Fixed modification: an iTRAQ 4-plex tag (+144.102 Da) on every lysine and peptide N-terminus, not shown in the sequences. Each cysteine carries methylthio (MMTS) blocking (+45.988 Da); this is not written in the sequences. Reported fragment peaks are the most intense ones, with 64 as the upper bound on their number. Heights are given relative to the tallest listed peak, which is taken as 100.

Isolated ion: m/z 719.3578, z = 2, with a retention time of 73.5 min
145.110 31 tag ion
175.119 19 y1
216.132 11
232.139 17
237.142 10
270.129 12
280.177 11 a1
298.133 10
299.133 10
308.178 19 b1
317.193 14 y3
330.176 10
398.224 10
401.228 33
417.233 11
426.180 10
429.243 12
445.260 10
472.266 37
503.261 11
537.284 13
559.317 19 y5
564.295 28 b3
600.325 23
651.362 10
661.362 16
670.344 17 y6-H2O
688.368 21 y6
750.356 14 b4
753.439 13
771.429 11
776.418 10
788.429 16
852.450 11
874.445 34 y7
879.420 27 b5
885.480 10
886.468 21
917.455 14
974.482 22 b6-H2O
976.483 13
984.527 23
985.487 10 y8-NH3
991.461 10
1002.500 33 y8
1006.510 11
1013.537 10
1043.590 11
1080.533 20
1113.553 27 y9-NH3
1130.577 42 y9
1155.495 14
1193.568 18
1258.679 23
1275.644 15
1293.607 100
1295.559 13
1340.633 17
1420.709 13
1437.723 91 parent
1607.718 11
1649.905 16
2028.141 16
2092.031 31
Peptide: YQQWELEAAR, firm, 99%
Modified residues: only the fixed ones
Formula: C62[13C]3H96N17[15N]O19
Monoisotopic mass: 1436.7170 Da
Observed mass: 1436.701 Da
Order not shown by the fragments: L6-E7

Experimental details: organism=Acidithiobacillus ferrooxidans ATCC 53993. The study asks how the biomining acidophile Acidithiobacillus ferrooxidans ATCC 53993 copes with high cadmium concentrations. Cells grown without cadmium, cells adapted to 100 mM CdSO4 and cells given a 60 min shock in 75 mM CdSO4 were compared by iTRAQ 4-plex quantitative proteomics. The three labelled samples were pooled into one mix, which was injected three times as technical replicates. Sample conditions: strain: ATCC 53993; material: cells; itraq mix: control (114), adapted to 100 mM CdSO4 (115), 60 min shock in 75 mM CdSO4 (116). The protein sample was treated with trypsin for digestion. Tandem mass spectra were obtained on TripleTOF 5600.